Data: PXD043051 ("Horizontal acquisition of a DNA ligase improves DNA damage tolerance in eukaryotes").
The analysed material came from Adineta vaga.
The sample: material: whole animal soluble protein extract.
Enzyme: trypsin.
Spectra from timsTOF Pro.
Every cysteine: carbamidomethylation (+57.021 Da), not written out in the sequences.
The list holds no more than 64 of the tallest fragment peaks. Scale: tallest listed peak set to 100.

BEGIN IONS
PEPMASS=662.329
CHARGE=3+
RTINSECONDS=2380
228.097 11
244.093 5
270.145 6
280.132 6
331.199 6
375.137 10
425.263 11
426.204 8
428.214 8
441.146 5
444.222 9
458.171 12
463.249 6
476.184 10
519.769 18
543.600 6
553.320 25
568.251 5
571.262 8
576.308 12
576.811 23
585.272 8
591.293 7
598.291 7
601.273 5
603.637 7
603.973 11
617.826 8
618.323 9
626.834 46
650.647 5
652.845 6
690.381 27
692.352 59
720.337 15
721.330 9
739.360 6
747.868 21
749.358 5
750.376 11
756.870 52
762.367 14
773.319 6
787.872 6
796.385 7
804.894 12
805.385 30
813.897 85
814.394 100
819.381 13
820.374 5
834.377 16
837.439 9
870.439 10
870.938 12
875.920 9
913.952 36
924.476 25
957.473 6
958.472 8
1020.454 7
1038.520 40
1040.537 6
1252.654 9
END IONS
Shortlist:
- ASSINEMTLNSFHQHIR, 50%
- ASSINEMTINSFHQHIR, 50%
Measured neutral mass: 1983.965 Da
Peak labels for the first candidate:
ion	m/z
y13++ isotope	814.394
y13++	813.897
y11++	692.352
y12++	756.870
y10++	626.834
y8	1038.520
y15++	913.952
y13-NH3++	805.385
y5	690.381
y7	924.476
y4	553.320
y12-H2O++	747.868
y8++	519.769
b8	834.377
y13-H2O++	804.894
y14++ isotope	870.938
y9++	576.308
b3-H2O	228.097
y3	425.263
int NEMT	476.184
y14++	870.439
y10-NH3++	618.323
y6	837.439
y10	1252.654
y10-H2O++	617.826
y16++	957.473
int NE	244.093